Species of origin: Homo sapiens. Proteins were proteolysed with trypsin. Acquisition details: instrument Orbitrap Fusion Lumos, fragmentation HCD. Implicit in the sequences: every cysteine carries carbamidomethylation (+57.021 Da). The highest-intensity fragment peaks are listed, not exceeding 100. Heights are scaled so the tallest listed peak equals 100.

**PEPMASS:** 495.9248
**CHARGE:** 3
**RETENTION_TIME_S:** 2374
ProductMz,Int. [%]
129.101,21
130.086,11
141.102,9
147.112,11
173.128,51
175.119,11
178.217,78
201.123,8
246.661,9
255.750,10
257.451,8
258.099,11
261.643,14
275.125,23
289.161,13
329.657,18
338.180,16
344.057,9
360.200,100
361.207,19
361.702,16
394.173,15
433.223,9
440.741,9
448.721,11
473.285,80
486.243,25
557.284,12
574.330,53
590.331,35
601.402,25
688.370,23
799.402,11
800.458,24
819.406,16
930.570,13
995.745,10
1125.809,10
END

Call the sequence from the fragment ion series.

The precursor is at m/z 495.9248, its charge is 3+, and its neutral mass is 1484.753 Da.

Stepping through the y ions from the C-terminus, beginning from water plus a proton (19.018):
y1 175.119: +156.101 = R
y2 289.161: +114.042 = N
y3 360.200: +71.039 = A
y4 473.285: +113.085 = L/I
y5 574.330: +101.045 = T
y6 688.370: +114.040 = N
y7 819.406: +131.036 = M
From the final y ion to the whole peptide (MH+): 666.35 = a gap that this step does not resolve

b-ion series, N-terminus onward, starting at 1.007 (a proton):
b2 201.123: +200.116 = maybe L/I + S, or T + V; order not shown
b3 338.180: +137.057 = H

Given the precursor mass, the b ion at 338.180 and the y ion at 819.406 break bonds that are 329.18 apart: a gap that this step does not resolve

From these steps alone: [gap 200.116]H[gap 329.18]MNTLANR. Any L could be I.

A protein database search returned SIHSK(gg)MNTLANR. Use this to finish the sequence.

- SI: calculated 200.116, observed 200.116
- SK(gg): calculated 329.170, observed 329.18
Calculated mass 1484.752 Da; observed 1484.753 Da.

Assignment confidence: 0.99
Identified fragments:
360.200 → y3
473.285 → y4
574.330 → y5
173.128 → a2
688.370 → y6
338.180 → b3
819.406 → y7
289.161 → y2
175.119 → y1
201.123 → b2